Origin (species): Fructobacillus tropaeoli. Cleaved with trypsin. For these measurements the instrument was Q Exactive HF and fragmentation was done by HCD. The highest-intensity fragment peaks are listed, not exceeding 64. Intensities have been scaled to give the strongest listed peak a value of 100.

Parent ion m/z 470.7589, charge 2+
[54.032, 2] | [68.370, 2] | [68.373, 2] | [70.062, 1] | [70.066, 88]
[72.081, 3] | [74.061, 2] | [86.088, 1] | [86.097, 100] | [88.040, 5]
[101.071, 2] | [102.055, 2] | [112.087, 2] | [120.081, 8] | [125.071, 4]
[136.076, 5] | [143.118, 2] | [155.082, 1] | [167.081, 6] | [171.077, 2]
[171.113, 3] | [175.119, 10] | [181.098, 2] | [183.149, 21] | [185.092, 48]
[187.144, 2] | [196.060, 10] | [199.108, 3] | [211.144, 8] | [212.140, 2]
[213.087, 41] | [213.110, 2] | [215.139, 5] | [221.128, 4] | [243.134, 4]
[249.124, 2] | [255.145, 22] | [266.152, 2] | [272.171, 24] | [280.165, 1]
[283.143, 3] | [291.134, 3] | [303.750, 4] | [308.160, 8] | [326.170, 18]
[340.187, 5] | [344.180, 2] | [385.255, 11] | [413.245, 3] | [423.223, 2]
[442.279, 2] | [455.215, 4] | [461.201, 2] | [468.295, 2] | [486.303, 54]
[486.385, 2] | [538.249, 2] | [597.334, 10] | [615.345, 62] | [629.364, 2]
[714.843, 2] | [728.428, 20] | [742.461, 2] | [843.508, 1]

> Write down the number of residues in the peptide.
8 residues long.

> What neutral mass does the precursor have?
By the relation M = (m/z − 1.00728) × 2, M is 939.503 Da.

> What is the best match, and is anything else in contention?
- DPLETIPR (confidence 0.99)

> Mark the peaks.
* 70.07 = imm(P)
* 74.06 = imm(T)
* 86.10 = imm(L/I)
* 88.04 = a1
* 102.06 = imm(E)
* 112.09 = imm(R-NH3)
* 175.12 = y1
* 183.15 = internal-PL-CO
* 185.09 = a2
* 187.14 = internal-TI-CO
* 211.14 = internal-PL
* 213.09 = b2
* 215.14 = internal-TI
* 243.13 = internal-LE
* 255.15 = y2-NH3
* 272.17 = y2
* 308.16 = b3-H2O
* 326.17 = b3
* 340.19 = internal-PLE
* 344.18 = internal-LET
* 385.26 = y3
* 413.25 = y7^2+
* 455.22 = b4
* 468.30 = y4-H2O
* 486.30 = y4
* 538.25 = b5-H2O
* 597.33 = y5-H2O
* 615.35 = y5
* 728.43 = y6

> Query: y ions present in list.
y1, y2, y3, y4, y5, y6 and y7.

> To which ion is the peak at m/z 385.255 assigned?
m/z 385.255, ion y3, the last 3 residues (IPR), charge 1+.

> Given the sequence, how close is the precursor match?
Referenced to the computed m/z of 470.7585, the error is +0.7 ppm.